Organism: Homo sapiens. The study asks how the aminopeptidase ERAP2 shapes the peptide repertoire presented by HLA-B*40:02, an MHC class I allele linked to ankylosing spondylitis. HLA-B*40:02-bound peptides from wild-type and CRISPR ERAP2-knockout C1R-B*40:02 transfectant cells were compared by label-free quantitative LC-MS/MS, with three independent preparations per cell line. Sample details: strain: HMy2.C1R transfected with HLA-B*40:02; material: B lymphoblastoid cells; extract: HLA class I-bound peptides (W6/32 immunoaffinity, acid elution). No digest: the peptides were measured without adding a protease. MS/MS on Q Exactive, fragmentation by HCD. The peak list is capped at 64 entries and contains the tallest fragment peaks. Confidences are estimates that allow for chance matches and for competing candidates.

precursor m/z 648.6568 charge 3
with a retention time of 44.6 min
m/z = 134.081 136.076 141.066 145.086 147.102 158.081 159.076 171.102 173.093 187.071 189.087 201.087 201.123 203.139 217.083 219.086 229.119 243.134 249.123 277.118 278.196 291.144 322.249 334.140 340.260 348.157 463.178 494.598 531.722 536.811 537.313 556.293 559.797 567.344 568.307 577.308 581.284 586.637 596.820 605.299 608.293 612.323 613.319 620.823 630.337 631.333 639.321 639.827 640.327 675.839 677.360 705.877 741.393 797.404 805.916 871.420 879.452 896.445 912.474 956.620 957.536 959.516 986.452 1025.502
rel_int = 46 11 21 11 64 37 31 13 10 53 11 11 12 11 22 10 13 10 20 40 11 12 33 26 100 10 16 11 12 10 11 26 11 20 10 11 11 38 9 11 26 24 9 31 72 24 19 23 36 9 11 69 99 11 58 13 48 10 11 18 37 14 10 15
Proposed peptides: {"GEFEAGISKNGQTREHAL": "99%"}
PTMs: none
Formula: C82H130N26O29
Precursor error: -0.6 ppm
Explained intensity: 35%
Precursor neutral mass: 1942.949 Da
Fragment ions: 159.076 a(2), 187.071 b(2), 203.139 y(2), 334.140 b(3), 348.157 int FEA, 463.178 b(4), 568.307 y(10)-H2O²⁺, 577.308 y(10)²⁺, 586.637 y(16)³⁺, 620.823 y(11)²⁺, 677.360 y(12)²⁺, 705.877 y(13)²⁺, 741.393 y(14)²⁺, 797.404 y(15)-NH3²⁺, 805.916 y(15)²⁺, 871.420 b(16)²⁺, 879.452 y(16)²⁺